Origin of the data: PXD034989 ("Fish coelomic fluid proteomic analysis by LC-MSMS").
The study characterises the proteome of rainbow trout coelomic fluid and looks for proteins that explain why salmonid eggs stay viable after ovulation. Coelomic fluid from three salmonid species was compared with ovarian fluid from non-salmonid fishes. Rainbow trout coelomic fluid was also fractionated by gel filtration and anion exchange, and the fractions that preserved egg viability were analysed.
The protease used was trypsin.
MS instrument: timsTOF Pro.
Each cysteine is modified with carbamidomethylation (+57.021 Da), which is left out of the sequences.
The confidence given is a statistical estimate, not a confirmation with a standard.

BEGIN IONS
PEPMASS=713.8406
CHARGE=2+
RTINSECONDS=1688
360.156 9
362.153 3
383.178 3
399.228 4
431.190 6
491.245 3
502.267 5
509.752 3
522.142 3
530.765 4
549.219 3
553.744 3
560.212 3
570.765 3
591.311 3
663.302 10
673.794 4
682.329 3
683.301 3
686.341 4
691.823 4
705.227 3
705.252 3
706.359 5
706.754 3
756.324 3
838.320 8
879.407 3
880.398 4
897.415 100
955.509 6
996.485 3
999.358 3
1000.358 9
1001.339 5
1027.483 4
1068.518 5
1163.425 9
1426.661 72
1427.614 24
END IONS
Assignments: y6 = 663.302 | y8 = 897.415 | y9 = 996.485 | b3 = 360.156 | b4 = 431.190 | y8-H2O = 879.407 | y8-NH3 = 880.398 | b11-NH3^2 = 553.744 | precursor = 1426.661
Rank 1: MDIAVPHSTGNER
Match probability: 0.90
Lower-ranked matches: none
Molecular formula: C58H95N19O21S
Calculated monoisotopic mass: 1425.6671 Da
Precursor error: -0.3 ppm
Backbone bonds with an ion: 4 of 12
Neutral mass: 1425.667 Da
Order not shown by the fragments: M1-I3, P6-H7, S8-R13